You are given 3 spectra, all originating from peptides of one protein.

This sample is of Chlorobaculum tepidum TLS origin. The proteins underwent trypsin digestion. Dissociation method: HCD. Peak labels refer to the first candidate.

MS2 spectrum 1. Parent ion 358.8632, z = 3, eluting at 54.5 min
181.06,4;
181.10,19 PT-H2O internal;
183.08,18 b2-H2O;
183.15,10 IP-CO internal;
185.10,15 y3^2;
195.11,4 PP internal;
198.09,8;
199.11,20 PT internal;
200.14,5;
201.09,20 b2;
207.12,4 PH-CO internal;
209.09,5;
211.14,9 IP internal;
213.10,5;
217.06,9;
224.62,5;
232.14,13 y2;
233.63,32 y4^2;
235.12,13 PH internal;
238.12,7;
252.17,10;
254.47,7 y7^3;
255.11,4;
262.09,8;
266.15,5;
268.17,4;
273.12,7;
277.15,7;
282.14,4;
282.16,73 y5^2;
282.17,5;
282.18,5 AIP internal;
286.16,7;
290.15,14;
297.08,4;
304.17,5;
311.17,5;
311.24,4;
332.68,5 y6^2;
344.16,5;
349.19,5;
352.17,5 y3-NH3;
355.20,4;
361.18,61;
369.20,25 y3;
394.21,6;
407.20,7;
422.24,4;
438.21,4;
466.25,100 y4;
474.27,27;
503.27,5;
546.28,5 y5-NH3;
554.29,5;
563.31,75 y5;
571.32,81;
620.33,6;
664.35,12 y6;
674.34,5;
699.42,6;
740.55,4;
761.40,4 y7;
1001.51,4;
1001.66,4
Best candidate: EAIPTPPHGR 90%
Another precursor seems to contribute: M(ox)NLKPLADR [z=3] - 262.09 is b2; 290.15 is y2; 361.18 is y3; 474.27 is y4; 571.32 is y5; 699.42 is y6

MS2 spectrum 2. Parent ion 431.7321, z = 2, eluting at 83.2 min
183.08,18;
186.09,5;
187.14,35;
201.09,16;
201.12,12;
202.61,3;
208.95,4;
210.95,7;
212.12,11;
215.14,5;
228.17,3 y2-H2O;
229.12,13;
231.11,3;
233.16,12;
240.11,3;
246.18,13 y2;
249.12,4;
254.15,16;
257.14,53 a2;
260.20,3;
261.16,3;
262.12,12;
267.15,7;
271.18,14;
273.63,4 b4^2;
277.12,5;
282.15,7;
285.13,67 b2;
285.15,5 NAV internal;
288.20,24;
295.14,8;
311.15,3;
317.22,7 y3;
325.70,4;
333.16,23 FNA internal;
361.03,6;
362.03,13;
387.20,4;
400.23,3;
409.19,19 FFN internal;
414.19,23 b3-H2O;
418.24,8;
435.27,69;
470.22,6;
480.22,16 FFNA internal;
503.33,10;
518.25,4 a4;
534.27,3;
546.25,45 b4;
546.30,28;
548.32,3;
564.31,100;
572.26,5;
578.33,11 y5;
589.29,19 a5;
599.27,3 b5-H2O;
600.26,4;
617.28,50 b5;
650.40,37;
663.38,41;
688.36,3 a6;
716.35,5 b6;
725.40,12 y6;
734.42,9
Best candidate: HFFNAVK 98%
Another precursor seems to contribute: EAVEFIR [z=2] - 201.09 is b2; 288.20 is y2; 435.27 is y3; 564.31 is y4; 663.38 is y5; 734.42 is y6

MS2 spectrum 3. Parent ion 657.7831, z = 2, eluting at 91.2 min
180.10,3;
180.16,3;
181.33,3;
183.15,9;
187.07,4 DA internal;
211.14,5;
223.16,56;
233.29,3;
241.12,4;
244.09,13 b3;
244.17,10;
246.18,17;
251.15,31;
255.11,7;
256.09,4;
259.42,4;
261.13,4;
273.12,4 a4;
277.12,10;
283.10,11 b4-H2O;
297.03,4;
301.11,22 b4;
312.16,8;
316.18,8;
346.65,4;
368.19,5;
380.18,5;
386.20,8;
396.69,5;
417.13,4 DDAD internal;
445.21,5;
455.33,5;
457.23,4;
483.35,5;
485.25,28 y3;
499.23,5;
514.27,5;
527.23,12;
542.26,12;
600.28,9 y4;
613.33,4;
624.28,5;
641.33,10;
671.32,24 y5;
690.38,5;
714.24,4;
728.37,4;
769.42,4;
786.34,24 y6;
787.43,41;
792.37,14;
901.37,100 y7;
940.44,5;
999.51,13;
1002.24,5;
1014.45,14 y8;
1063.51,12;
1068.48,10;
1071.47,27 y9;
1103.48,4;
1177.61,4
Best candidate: GDAGIDDADYFR 99%
Another precursor seems to contribute: HIM(ox)EPPAFEVK [z=2] - 246.18 is y2; 251.15 is b2; 527.23 is b4; 624.28 is b5; 690.38 is y6; 787.43 is y7; 792.37 is b7; 1063.51 is y9; 1068.48 is b9

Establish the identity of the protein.
NADH dehydrogenase I, 23 kDa subunit (ndhI, Q8KEB8).

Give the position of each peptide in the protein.
HFFNAVK (25-31), GDAGIDDADYFR (34-45), EAIPTPPHGR (58-67).

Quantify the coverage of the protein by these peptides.
29/216 residues (13%).